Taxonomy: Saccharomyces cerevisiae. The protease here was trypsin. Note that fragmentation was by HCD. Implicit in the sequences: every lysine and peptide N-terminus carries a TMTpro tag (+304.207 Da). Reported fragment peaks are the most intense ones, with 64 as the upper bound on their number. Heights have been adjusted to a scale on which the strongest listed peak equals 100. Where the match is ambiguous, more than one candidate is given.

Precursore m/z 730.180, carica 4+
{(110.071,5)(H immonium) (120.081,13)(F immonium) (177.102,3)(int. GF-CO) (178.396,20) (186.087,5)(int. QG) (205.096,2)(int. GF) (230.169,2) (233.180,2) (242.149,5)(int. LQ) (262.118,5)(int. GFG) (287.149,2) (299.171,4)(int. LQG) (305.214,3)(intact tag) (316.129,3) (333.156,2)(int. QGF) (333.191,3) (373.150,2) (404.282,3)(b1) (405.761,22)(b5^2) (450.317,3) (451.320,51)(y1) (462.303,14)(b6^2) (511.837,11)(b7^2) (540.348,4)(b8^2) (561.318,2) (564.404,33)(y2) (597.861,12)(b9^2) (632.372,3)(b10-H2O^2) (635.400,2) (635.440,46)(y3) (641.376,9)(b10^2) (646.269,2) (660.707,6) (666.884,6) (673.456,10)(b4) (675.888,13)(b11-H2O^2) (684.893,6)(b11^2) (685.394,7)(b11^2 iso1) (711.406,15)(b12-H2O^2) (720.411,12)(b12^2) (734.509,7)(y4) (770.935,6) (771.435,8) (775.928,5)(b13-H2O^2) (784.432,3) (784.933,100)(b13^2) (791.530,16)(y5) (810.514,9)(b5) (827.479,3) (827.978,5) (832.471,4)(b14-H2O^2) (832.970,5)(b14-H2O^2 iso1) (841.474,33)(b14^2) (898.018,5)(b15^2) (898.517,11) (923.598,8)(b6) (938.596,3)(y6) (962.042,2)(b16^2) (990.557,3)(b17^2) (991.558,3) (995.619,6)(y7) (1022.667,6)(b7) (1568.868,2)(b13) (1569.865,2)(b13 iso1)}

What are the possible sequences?
VVGLHIVGDSSAEILQGFGVAIK
Probability: 0.99
Competing matches: -